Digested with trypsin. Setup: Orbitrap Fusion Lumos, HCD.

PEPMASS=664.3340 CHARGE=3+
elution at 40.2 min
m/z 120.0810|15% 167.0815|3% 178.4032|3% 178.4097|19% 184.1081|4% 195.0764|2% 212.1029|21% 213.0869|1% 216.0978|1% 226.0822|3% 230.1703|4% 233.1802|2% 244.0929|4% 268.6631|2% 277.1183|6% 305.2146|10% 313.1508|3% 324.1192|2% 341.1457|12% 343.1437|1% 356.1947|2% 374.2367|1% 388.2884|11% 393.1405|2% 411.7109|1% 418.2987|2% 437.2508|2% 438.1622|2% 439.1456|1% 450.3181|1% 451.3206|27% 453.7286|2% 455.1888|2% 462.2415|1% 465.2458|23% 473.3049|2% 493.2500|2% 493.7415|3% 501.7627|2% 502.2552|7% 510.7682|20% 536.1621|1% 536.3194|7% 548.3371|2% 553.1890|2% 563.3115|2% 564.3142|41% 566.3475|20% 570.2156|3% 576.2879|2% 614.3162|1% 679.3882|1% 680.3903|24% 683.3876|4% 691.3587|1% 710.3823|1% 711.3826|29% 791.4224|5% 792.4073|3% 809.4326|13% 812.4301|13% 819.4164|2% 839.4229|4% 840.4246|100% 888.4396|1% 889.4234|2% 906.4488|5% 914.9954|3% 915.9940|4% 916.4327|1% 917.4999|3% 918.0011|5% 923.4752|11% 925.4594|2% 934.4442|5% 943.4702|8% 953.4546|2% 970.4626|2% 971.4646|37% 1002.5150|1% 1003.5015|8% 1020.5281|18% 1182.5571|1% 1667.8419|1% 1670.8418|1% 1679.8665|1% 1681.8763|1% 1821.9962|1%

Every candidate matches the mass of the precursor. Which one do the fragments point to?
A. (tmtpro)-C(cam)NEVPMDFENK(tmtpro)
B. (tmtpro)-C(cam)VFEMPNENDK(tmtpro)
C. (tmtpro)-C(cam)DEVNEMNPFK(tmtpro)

B, that is, (tmtpro)-C(cam)VFEMPNENDK(tmtpro). The counts of b and y ions that match are 2 for A, 15 for B and 2 for C.

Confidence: 99%
Peak assignments: 840.4246 b4; 564.3142 b2; 971.4646 b5; 711.3826 b3; 451.3206 y1; 680.3903 y3; 465.2458 b1; 212.1029 internal PN; 510.7682 y6(2+); 566.3475 y2; 1020.5281 y6; 120.0810 immonium F; 809.4326 y4; 812.4301 a4; 341.1457 internal PNE; 923.4752 y5; 305.2146 tag ion; 1003.5015 y6-17; 943.4702 a5; 502.2552 y6-17(2+); 536.3194 a2; 277.1183 internal FE; 791.4224 y4-18; 906.4488 y5-17; 683.3876 a3; 184.1081 internal PN-28; 244.0929 internal NE; 792.4073 y4-17; 570.2156 internal PNEND; 226.0822 internal NE-18; 437.2508 a1; 501.7627 y6-18(2+); 455.1888 internal PNEN; 953.4546 b5-18; 548.3371 y2-18; 576.2879 y7(2+); 453.7286 y5-17(2+); 216.0978 internal NE-28; 462.2415 y5(2+); 1002.5150 y6-18; 343.1437 internal MPN; 1182.5571 b7